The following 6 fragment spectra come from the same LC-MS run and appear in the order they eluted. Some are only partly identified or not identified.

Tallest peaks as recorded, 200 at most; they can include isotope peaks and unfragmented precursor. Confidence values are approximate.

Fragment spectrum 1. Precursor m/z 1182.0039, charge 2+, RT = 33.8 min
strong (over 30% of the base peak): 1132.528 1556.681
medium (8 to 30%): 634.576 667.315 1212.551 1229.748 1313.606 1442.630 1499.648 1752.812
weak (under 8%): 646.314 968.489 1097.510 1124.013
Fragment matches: 667.32 [y5], 968.49 [y8], 1097.51 [y9], 1212.55 [y10], 1313.61 [y11], 1442.63 [y12], 1499.65 [y13], 1556.68 [y14], 1752.81 [y16]
Candidate: QIDSS[Phospho]PVGGETDETTVSQNYR - 70%; else QIDS[Phospho]SPVGGETDETTVSQNYR - 20%
The site of the modification is ambiguous.

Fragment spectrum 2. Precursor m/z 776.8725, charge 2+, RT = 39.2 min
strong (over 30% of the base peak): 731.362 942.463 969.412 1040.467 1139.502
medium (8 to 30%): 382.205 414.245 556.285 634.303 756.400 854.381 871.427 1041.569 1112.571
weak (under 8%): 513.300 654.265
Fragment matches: 654.27 [y5], 854.38 [y7], 969.41 [y8], 1139.50 [y10], 513.30 [b6], 556.29 [y5-H3PO4], 756.40 [y7-H3PO4], 871.43 [y8-H3PO4], 942.46 [y9-H3PO4], 1112.57 [y11-H3PO4]
Candidate: ALSAAVADSLTNS[Phospho]PR - 75%; else ALSAAVADSLT[Phospho]NSPR - 15%
The site of the modification is ambiguous.

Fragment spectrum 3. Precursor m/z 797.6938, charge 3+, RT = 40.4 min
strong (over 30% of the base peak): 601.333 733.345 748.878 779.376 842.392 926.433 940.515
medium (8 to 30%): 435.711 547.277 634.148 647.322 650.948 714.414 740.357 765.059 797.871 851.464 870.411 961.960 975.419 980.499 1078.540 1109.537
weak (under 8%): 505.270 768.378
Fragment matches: 547.28 [y5], 733.35 [y7], 870.41 [y8], 435.71 [y8++], 779.38 [y15++], 975.42 [y19++], 842.39 [y17-H3PO4++], 926.43 [y19-H3PO4++]
Candidate: VSPASPAGS[Phospho]PSADFAVHGESLGDR - 90%
Precursor mass error: +2.3 ppm
Matched intensity: 43%
Backbone bonds with an ion: 5 of 23

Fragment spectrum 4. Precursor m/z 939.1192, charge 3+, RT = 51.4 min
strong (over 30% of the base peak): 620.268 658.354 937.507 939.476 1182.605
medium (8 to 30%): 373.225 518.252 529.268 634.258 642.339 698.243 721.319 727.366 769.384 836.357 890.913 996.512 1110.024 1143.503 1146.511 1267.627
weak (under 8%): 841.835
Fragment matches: 373.23 [y3], 658.35 [y6], 518.25 [y9++], 529.27 [b6], 642.34 [b7], 996.51 [b11], 1182.61 [b13], 727.37 [y7-H3PO4], 937.51 [y9-H3PO4], 1146.51 [y10-H2O]
Candidate: LPSSSGLPAADVSPATAEEPLS[Phospho]PSTPTR - 90%
Precursor mass error: +1.2 ppm
Matched intensity: 59%
Backbone bonds with an ion: 7 of 27

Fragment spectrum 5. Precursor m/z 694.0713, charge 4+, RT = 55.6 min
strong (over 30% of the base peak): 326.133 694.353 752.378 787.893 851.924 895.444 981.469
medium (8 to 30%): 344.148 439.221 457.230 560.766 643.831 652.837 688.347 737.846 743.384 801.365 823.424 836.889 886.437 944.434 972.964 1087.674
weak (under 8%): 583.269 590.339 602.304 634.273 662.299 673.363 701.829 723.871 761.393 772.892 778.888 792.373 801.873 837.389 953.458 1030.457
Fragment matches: 590.34 [y5], 701.83 [y13++], 801.37 [y16++], 836.89 [y17++], 944.43 [y20++], 344.15 [b3], 457.23 [b4], 1030.46 [b11], 560.77 [y11-H3PO4++], 652.84 [y13-H3PO4++], 688.35 [y14-H3PO4++], 723.87 [y15-H3PO4++], 752.38 [y16-H3PO4++], 792.37 [y16-H2O++], 787.89 [y17-H3PO4++], 823.42 [y18-H3PO4++], 851.92 [y19-H3PO4++], 895.44 [y20-H3PO4++], 981.47 [y22-H3PO4++], 326.13 [b3-H2O], 439.22 [b4-H2O], 583.27 [b6-H2O], 801.87 [y16++ isotope], 837.39 [y17++ isotope]
Candidate: [Acetyl]-AETLSGLGDSGAAGAAALS[Phospho]SASSETGTRR - 35%; else [Acetyl]-AETLSGLGDSGAAGAAALSS[Phospho]ASSETGTRR - 20%; else [Acetyl]-AETLSGLGDSGAAGAAALSSAS[Phospho]SETGTRR - 15%; else [Acetyl]-AETLSGLGDSGAAGAAALSSASS[Phospho]ETGTRR - 15%
The site of the modification is ambiguous.

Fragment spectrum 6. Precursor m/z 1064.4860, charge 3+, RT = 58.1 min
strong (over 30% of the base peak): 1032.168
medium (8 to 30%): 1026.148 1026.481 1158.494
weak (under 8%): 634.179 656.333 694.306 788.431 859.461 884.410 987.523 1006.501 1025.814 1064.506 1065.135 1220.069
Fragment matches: 788.43 [b6], 859.46 [b7], 987.52 [b8], 656.33 [y7-H3PO4], 1158.49 [y11-H3PO4]
Candidate: RIEEFLAQFQSLDETKEEEDAS[Phospho]GSQPK - 25%; else RIEEFLAQFQSLDETKEEEDASGS[Phospho]QPK - 25%
The site of the modification is ambiguous.

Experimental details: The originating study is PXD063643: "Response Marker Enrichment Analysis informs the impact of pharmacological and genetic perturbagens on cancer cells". The sample was prepared from Homo sapiens. Recorded for this sample: strain: HL-60; material: acute myeloid leukaemia cell line cells; health: acute myeloid leukaemia; treatment: cytarabine; dose: 2 µM; time: 2 h; extract: phosphopeptide enrichment (TiO2). Cleavage enzyme: trypsin. Instrument = Q Exactive.